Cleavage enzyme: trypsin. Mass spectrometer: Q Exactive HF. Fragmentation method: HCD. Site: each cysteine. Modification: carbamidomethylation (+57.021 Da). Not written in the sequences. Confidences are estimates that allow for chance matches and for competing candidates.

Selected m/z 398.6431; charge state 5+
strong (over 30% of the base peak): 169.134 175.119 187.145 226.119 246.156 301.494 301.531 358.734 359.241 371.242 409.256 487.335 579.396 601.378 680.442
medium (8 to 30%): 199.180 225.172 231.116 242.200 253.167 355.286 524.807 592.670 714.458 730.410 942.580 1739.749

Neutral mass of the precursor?
M = (m/z − 1.00728) × 5 = 1988.179 Da.

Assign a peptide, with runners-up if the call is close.
TIRIPVHMVEVINKLAR (very strong)

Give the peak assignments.
175.119 (y1 +R) | 246.156 (y2 +A) | 359.241 (y3 +L) | 487.335 (y4 +K) | 601.378 (y5 +N) | 714.458 (y6 +I) | 942.580 (y8 +EV) | 371.242 (b3 +TIR) | 680.442 (b6 +IPV) | 409.256 (b7 2+ +H) | 187.145 (a2) | 231.116 (int. MV)

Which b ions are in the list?
b3, b6 and b7.